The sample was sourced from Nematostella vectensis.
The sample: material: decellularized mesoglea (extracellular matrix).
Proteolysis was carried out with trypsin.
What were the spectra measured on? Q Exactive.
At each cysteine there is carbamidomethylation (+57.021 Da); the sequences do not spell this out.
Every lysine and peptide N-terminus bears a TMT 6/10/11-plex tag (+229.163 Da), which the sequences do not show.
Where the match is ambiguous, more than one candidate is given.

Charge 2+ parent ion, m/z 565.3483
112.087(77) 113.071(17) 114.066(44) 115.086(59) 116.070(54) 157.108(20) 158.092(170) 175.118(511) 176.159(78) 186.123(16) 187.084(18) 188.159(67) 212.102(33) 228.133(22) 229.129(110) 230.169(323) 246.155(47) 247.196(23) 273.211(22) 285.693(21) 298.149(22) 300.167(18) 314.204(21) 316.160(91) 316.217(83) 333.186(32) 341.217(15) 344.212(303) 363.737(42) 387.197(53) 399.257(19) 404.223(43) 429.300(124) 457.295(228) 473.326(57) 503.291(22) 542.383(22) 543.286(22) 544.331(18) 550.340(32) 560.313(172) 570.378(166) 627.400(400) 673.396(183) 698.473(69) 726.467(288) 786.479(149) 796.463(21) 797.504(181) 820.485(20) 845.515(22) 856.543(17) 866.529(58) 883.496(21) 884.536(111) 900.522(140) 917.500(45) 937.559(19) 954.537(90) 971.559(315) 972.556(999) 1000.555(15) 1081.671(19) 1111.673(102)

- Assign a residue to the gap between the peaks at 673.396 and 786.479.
  A difference of 113.083 is observed; it matches leucine or isoleucine (L/I), residue mass 113.084.

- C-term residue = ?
  Arginine, symbol R.

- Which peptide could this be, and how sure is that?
  NLLGVASAR (99%)

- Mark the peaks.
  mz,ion
112.087,Imm-R-NH3
157.108,y1-H2O
158.092,y1-NH3
175.118,y1
228.133,internal GVA
229.129,y2-NH3
230.169,cleaved tag
246.155,y2
316.160,y3-NH3
316.217,a1
333.186,y3
341.217,internal LGVA
344.212,b1
387.197,y4-NH3
404.223,y4
429.300,a2
457.295,b2
503.291,y5
542.383,a3
543.286,y6-NH3
560.313,y6
570.378,b3
627.400,b4
673.396,y7
698.473,a5
726.467,b5
786.479,y8
797.504,b6
856.543,a7
866.529,b7-H2O
884.536,b7
937.559,b8-H2O

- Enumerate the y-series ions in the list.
  y1, y2, y3, y4, y5, y6, y7 and y8.

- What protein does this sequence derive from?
  Ig-like domain-containing protein (NEMVEDRAFT_v1g134122, A7SVH5), residues 60 to 68.

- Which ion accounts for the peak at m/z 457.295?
  m/z 457.295 is due to b2, that is, the first 2 residues (NL), charge 1+.

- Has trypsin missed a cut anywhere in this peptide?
  It has none.